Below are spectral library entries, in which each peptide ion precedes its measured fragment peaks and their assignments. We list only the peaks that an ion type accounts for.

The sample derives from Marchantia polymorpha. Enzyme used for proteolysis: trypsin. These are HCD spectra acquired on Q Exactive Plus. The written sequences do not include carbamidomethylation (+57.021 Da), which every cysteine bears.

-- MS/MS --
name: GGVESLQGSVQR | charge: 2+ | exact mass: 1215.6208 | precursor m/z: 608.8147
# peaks
- 102.055 [11%] = imm E
- 112.087 [8%] = imm R-NH3
- 175.118 [64%] = y1
- 186.123 [10%] = a3
- 214.118 [45%] = b3
- 303.177 [15%] = y2
- 315.166 [13%] = a4
- 343.161 [13%] = b4
- 402.246 [11%] = y3
- 430.194 [8%] = b5
- 472.251 [10%] = y4-NH3
- 489.277 [13%] = y4
- 543.280 [8%] = b6
- 546.298 [93%] = y5
- 656.346 [8%] = y6-H2O
- 657.335 [14%] = y6-NH3
- 674.357 [100%] = y6
- 787.441 [40%] = y7
- 874.469 [85%] = y8
- 1003.510 [36%] = y9
Est. probability: 90%

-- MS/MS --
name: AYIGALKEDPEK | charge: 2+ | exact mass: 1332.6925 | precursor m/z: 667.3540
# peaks
- 129.102 [29%] = y1-H2O
- 130.086 [15%] = y1-NH3
- 136.075 [35%] = imm Y
- 147.112 [33%] = y1
- 171.112 [5%] = internal-IG
- 199.107 [6%] = internal-PE-CO
- 207.112 [74%] = a2
- 227.102 [15%] = internal-PE
- 235.107 [85%] = b2
- 242.150 [9%] = internal-IGA
- 242.186 [3%] = internal-LK
- 258.144 [3%] = y2-H2O
- 276.155 [8%] = y2
- 355.196 [4%] = y3-H2O
- 373.170 [5%] = internal-KED
- 373.208 [100%] = y3
- 405.213 [7%] = b4
- 448.256 [5%] = a5
- 465.252 [3%] = y8++
- 476.249 [12%] = b5
- 486.255 [3%] = internal-LKED
- 488.234 [10%] = y4
- 493.760 [21%] = y9++
- 550.303 [42%] = y10++
- 589.336 [4%] = b6
- 599.265 [4%] = y5-H2O
- 617.275 [13%] = y5
- 631.832 [8%] = y11++
- 658.342 [11%] = parent-H2O++
- 745.371 [21%] = y6
- 846.468 [4%] = b8
- 858.451 [16%] = y7
- 929.491 [13%] = y8
- 961.497 [39%] = b9
- 968.496 [5%] = y9-H2O
- 986.513 [73%] = y9
- 1099.597 [28%] = y10
- 1187.586 [3%] = b11
Est. probability: 99%

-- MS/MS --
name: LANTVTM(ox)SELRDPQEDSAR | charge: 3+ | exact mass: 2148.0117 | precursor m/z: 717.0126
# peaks
- 157.133 [45%] = a2
- 175.119 [10%] = y1
- 185.128 [38%] = b2
- 186.087 [4%] = internal-AN
- 216.098 [13%] = y4-NH3++
- 299.171 [13%] = b3
- 333.187 [21%] = y3
- 382.207 [11%] = b4-H2O
- 400.217 [12%] = b4
- 448.214 [4%] = y4
- 481.276 [8%] = b5-H2O
- 537.250 [4%] = y9++
- 593.793 [16%] = y10++
- 701.828 [23%] = y12++
- 711.334 [4%] = parent-NH3+++
- 730.338 [5%] = b7-NH3
- 743.345 [8%] = y13-CH4SO++
- 775.348 [17%] = y13++
- 793.872 [52%] = y14-CH4SO++
- 802.367 [43%] = y7
- 825.871 [100%] = y14++
- 843.407 [24%] = y15-CH4SO++
- 875.405 [40%] = y15++
- 893.931 [19%] = y16-CH4SO++
- 917.399 [4%] = y8
- 925.929 [31%] = y16++
- 950.953 [25%] = y17-CH4SO++
- 973.946 [8%] = y17-H2O++
- 974.442 [14%] = y17-NH3++
- 982.951 [50%] = y17++
- 986.469 [11%] = y18-CH4SO++
- 1009.462 [4%] = y18-H2O++
- 1009.963 [7%] = y18-NH3++
- 1018.472 [21%] = y18++
Est. probability: 99%

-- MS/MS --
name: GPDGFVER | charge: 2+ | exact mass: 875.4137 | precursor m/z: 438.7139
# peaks
- 102.055 [9%] = imm E
- 120.081 [21%] = imm F
- 127.087 [89%] = a2
- 155.081 [41%] = b2
- 158.092 [7%] = y1-NH3
- 175.119 [39%] = y1
- 185.092 [5%] = internal-PD-CO
- 201.123 [5%] = internal-VE-CO
- 213.087 [15%] = internal-PD
- 229.118 [5%] = internal-VE
- 252.097 [7%] = b3-H2O
- 270.108 [24%] = b3
- 287.135 [6%] = y2-NH3
- 304.162 [15%] = y2
- 327.130 [6%] = b4
- 386.205 [4%] = y3-NH3
- 401.196 [10%] = y7-H2O++
- 403.230 [28%] = y3
- 410.203 [32%] = y7++
- 430.202 [5%] = parent-NH3++
- 550.298 [20%] = y4
- 607.319 [77%] = y5
- 704.335 [9%] = y6-H2O
- 722.346 [100%] = y6
Est. probability: 99%

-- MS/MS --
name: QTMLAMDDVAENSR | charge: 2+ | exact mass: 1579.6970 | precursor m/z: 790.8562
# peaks
- 101.071 [12%] = a1
- 104.053 [23%] = imm M
- 175.119 [10%] = y1
- 202.118 [11%] = a2
- 203.085 [3%] = internal-AM
- 212.102 [24%] = b2-H2O
- 213.086 [6%] = b2-NH3
- 230.113 [39%] = b2
- 233.095 [8%] = internal-TM
- 245.131 [3%] = internal-ML
- 262.150 [4%] = y2
- 316.167 [4%] = internal-MLA
- 343.142 [21%] = b3-H2O
- 344.126 [22%] = b3-NH3
- 346.179 [5%] = internal-TML
- 361.154 [19%] = b3
- 376.193 [12%] = y3
- 456.229 [12%] = b4-H2O
- 457.210 [31%] = b4-NH3
- 474.239 [7%] = b4
- 505.239 [12%] = y4
- 527.265 [10%] = b5-H2O
- 528.247 [17%] = b5-NH3
- 545.276 [7%] = b5
- 576.273 [25%] = y5
- 675.340 [25%] = y6
- 773.329 [8%] = b7-H2O
- 781.849 [84%] = parent-H2O++
- 888.358 [5%] = b8-H2O
- 905.394 [53%] = y8
- 1019.401 [3%] = y9-NH3
- 1036.434 [80%] = y9
- 1089.470 [4%] = y10-H2O
- 1107.471 [100%] = y10
- 1220.555 [44%] = y11
- 1351.594 [34%] = y12
Est. probability: 99%